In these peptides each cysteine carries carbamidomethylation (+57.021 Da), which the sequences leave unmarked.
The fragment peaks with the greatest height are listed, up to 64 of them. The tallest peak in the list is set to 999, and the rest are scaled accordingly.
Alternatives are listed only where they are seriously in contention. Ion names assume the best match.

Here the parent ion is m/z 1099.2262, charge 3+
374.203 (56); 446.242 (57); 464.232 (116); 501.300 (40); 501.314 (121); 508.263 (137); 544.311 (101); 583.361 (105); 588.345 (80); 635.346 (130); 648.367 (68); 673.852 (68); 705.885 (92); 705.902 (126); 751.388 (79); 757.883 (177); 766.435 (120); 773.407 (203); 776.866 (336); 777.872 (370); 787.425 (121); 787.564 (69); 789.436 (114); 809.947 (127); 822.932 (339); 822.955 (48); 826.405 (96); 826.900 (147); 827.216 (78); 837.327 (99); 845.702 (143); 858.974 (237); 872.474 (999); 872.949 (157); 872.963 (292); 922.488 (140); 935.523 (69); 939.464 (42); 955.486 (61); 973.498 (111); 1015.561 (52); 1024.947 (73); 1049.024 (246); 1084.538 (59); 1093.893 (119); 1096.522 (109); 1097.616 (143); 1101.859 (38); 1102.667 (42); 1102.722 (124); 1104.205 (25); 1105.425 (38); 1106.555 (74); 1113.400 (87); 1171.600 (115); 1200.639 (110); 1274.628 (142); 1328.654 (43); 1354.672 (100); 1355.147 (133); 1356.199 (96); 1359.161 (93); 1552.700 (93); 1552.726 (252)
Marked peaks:
  501.314 y4+
  544.311 internal PLYAV
  588.345 y5+
  705.902 b13++
  776.866 y13++
  787.425 b14++
  822.955 b15++
  826.405 y14++
  826.900 y14++ iso1
  872.474 b16++
  955.486 y8+
  1015.561 b9+
  1084.538 y9+
  1200.639 b11+
  1354.672 b24++
  1552.726 y13+
ID: VQLLQHPAQGQPLYAVPENQEGFYSVLNR
Confidence: 90%
Also possible: -
Chemical formula: C149H227N41O44
Precursor mass error: -6.6 ppm
Intensity explained: 33%
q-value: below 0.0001
Neutral mass: 3294.657 Da
Residues whose order the peaks leave open: V1-Q9, G10-Q11, P12-L13, P17-Q20, G22-Y24, V26-R29

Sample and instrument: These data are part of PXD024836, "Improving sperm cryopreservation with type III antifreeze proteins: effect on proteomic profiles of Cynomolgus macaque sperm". The sample: organism: Macaca fascicularis; material: sperm. Proteolytic enzyme: trypsin. The instrument used was timsTOF Pro.